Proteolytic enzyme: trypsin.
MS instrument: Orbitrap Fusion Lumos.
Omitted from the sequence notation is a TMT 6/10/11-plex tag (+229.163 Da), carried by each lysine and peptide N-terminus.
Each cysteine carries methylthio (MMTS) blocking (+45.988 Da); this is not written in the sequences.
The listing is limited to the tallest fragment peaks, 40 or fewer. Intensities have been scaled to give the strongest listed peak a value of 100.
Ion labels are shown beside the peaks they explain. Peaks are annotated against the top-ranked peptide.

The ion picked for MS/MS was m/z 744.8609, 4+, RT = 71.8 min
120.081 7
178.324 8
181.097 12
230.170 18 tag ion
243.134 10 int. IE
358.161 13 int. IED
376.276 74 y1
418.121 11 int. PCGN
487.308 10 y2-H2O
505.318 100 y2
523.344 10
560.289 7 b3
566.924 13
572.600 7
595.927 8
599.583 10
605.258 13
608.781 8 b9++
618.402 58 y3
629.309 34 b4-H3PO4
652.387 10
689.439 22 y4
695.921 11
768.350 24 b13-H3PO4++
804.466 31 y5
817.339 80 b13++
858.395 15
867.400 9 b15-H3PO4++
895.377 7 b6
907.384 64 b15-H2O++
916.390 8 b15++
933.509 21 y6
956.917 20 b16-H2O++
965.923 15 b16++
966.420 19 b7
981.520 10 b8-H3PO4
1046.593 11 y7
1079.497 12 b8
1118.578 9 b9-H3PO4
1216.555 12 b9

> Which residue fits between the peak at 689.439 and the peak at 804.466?
Subtraction gives 115.027, which matches the residue mass of aspartate (D) (115.027).

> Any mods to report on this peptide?
Affirmative: phosphorylation on S4.

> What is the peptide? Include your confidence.
1. NSES(+79.97)PAAIHPCGNPTVIEDALEK, probability 98%

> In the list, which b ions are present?
b3, b6, b7, b8, b9, b13, b15 and b16.